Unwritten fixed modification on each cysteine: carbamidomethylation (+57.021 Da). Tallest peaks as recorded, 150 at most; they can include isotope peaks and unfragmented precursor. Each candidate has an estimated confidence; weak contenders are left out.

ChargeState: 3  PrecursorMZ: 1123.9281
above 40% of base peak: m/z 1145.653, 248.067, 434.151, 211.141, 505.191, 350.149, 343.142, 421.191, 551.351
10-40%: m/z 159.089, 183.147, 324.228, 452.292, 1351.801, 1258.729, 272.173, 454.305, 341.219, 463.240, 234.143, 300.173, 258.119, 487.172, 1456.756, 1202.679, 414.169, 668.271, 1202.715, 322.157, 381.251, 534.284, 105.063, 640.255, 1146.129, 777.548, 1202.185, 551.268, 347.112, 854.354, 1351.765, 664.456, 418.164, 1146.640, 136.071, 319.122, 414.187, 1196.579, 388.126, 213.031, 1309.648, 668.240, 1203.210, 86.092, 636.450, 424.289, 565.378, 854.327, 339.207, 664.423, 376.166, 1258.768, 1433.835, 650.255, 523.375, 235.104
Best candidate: SCWAYWILPIIGAVLLGFLYRYYTSESK (0.90)
PTMs: only the fixed ones
Formula: C164H237N35O40S
Precursor error: +9.4 ppm
Cleavages seen: 11 of 27
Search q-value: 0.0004
Protein: Cytochrome b5 type B (CYB5B, O43169)
Protein positions: 121-148
Protein's organism: Homo sapiens
Precursor neutral mass: 3368.762 Da
Residues the ladder does not order: S1-C2, P9-F18, Y20-Y23, T24-E26, S27-K28
Peak annotations: 1145.653 [y20 2+] | 248.067 [b2] | 434.151 [b3] | 505.191 [b4] | 421.191 [internal WAY] | 324.228 [internal ILP] | 452.292 [internal PIIGA] | 1258.729 [y22 2+] | 341.219 [internal IGAV] | 234.143 [y2] | 487.172 [b4-H2O] | 1202.679 [y21 2+ M+1] | 381.251 [internal PIIG] | 640.255 [a5] | 1202.185 [y21 2+] | 551.268 [y5] | 1351.765 [y23 2+] | 1196.579 [y9] | 1309.648 [y10] | 668.240 [b5] | 854.327 [b6]

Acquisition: The sample was prepared from Homo sapiens. Raw data were re-searched with three search engines and a combined score under target-decoy FDR control. Runs are repeated analyses of the same fibroblast line, with no experimental groups. Proteins were digested with trypsin. MS/MS acquired on TripleTOF 5600.